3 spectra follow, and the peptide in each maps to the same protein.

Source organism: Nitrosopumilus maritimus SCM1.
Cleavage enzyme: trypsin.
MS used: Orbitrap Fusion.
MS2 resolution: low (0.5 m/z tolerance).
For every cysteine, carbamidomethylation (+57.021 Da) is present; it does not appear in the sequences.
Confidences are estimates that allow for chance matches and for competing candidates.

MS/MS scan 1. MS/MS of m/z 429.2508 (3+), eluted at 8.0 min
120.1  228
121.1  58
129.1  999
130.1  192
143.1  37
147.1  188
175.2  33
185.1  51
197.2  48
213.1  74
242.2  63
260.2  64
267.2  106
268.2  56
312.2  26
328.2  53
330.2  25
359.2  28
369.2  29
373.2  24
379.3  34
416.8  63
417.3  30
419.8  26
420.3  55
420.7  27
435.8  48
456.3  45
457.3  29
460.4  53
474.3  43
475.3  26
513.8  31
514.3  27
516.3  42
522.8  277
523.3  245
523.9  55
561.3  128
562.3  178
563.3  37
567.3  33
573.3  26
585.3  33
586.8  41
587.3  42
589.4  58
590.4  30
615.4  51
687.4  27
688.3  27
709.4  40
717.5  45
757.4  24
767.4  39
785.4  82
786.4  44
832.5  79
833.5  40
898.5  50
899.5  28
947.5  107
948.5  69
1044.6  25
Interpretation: IKPDDKESLIK
Posterior probability: 0.99
Close rivals: none found
Fragment ions:
y1-H2O	129.1
y1	147.1
y2	260.2
y6^2+	359.2
y3	373.2
y7^2+	416.8
y4	460.4
y8^2+	474.3
y9^2+	522.8
b10-H2O^2+	561.3
y10^2+	586.8
y5	589.4
y5 iso1	590.4
y6	717.5
y7	832.5
y7 iso1	833.5
y8	947.5
y8 iso1	948.5
y9	1044.6

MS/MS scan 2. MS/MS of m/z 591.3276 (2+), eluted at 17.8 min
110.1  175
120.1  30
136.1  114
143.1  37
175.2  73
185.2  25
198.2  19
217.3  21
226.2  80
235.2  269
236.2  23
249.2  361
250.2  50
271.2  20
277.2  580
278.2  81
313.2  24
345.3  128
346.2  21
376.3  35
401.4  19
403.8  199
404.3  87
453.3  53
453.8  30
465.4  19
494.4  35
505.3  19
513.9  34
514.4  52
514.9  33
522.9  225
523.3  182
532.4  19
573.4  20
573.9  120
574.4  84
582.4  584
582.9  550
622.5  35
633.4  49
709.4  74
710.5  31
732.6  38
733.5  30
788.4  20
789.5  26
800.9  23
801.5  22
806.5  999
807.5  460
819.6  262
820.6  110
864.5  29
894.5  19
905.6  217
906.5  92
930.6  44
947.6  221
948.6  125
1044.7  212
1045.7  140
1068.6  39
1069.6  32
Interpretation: HPQSVTMLIR
Posterior probability: 0.99
Close rivals: none found
Fragment ions:
y1	175.2
b2-H2O	217.3
b2	235.2
y2-NH3	271.2
b3-H2O	345.3
y3	401.4
y9^2+	522.9
p-H2O^2+	582.4
a6	622.5
y6	732.6
y7-H2O	801.5
y7	819.6
y7 iso1	820.6
b8	894.5
y8-NH3	930.6
y8	947.6
y8 iso1	948.6
y9	1044.7
y9 iso1	1045.7

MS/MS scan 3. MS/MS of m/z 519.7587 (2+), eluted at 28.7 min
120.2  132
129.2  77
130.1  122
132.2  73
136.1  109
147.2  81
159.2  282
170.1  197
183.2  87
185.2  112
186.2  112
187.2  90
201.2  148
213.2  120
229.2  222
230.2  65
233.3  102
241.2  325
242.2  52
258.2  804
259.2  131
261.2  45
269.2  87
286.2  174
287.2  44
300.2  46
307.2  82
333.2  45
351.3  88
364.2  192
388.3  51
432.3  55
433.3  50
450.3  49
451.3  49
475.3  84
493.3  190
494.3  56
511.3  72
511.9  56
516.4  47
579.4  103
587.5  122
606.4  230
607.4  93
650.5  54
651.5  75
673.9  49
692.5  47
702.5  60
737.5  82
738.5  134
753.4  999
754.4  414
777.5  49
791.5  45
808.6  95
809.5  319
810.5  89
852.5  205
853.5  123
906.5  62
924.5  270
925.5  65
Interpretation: WVFIEGCK
Posterior probability: 0.99
Close rivals: none found
Fragment ions:
immonium F	120.2
y1-H2O	129.2
y1-NH3	130.1
y1	147.2
a2	258.2
b2	286.2
y2	307.2
y3	364.2
b3	433.3
y4-H2O	475.3
y4	493.3
y4 iso1	494.3
y5	606.4
y5 iso1	607.4
y6	753.4
y6 iso1	754.4
y7	852.5
y7 iso1	853.5

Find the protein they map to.
Thermosome (Nmar_1577, A9A5Z5).

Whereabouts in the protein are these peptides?
IKPDDKESLIK (149-159), WVFIEGCK (363-370), HPQSVTMLIR (371-380).

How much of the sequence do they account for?
5%, that is 29 of 540 residues.